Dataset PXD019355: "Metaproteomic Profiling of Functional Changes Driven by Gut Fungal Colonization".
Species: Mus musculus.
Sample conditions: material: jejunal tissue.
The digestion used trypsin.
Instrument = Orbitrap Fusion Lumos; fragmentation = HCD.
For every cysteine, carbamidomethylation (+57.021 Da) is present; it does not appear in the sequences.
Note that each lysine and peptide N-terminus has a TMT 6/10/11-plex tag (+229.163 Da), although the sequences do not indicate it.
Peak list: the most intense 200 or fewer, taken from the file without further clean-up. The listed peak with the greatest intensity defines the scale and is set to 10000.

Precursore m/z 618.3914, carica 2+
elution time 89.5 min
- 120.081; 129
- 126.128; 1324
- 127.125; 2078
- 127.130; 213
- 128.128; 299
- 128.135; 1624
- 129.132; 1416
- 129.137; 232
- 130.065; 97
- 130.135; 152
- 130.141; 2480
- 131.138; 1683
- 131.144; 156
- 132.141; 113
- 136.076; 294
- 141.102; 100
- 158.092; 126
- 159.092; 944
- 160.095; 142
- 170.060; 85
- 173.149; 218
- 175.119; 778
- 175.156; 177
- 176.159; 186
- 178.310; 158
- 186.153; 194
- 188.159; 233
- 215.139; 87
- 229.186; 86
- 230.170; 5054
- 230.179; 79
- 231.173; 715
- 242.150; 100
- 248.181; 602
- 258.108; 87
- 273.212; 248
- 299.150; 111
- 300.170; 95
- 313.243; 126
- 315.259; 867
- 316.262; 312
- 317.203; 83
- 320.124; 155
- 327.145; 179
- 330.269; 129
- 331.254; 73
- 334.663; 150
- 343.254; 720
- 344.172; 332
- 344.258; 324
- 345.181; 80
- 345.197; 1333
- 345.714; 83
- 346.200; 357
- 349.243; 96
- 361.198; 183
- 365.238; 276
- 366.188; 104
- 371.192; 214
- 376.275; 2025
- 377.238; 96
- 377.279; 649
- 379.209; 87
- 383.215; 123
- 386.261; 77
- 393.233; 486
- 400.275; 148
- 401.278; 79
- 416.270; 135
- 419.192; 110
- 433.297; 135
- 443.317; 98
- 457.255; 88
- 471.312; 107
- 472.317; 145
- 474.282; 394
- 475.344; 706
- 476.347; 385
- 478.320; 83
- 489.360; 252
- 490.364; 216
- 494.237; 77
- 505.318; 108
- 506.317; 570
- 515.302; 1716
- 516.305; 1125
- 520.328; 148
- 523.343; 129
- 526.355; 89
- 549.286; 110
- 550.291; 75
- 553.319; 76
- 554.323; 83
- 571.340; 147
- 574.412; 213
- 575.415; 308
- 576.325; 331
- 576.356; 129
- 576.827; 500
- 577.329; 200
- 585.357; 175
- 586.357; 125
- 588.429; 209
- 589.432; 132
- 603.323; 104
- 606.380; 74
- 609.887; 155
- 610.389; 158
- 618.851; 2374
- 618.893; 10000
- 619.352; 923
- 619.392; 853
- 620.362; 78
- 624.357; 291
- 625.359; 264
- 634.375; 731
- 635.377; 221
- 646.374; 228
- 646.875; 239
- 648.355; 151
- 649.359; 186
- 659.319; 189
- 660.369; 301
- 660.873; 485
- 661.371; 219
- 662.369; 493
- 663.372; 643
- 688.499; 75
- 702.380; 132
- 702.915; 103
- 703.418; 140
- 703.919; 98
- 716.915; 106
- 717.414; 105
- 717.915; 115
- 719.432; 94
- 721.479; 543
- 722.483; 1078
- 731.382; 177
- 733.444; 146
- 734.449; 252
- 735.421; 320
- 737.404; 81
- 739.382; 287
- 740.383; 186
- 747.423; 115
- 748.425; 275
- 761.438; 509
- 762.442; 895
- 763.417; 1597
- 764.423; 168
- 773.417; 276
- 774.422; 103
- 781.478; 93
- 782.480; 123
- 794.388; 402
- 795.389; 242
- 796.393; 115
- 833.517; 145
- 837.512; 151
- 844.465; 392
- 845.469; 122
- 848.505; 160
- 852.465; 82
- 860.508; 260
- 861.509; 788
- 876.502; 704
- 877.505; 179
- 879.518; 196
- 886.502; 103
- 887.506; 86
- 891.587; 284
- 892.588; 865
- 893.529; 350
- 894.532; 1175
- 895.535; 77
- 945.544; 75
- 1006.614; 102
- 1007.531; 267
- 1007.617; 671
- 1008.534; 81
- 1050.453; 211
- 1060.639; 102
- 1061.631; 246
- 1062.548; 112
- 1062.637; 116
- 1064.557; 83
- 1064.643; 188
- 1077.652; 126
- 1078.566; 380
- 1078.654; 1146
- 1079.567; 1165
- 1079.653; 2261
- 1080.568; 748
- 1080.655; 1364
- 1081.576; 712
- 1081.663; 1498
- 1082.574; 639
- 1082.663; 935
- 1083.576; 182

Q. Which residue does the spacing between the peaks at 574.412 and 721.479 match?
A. Measured gap 147.067 versus residue mass 147.068: a match to phenylalanine (F).

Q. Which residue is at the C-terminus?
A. The residue is lysine (K).

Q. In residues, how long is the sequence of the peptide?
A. Number of residues: 7.

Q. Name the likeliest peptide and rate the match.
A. IGDFVVK
Probability correct: 99%
Also possible: nothing close

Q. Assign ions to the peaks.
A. 120.08 imm F, 126.13 reporter ion, 127.13 reporter ion, 127.13 reporter ion, 128.13 reporter ion, 128.14 reporter ion, 129.13 reporter ion, 129.14 reporter ion, 130.14 reporter ion, 130.14 reporter ion, 131.14 reporter ion, 131.14 reporter ion, 132.14 reporter ion+i, 230.17 cleaved tag, 231.17 cleaved tag+i, 315.26 a1, 316.26 a1+i, 343.25 b1, 344.26 b1+i, 376.28 y1, 377.28 y1+i, 400.28 b2, 401.28 b2+i, 475.34 y2, 476.35 y2+i, 515.30 b3, 516.31 b3+i, 574.41 y3, 662.37 b4, 721.48 y4, 733.44 a5, 761.44 b5, 860.51 b6, 876.50 y6-NH3, 877.51 y6-NH3+i, 893.53 y6
Further peaks fit a co-eluting peptide: YIQELWR (2+, m/z 618.85): 175.12 y1, 361.20 y2, 474.28 y3, 506.32 b2, 603.32 y4, 634.38 b3, 731.38 y5, 763.42 b4, 844.47 y6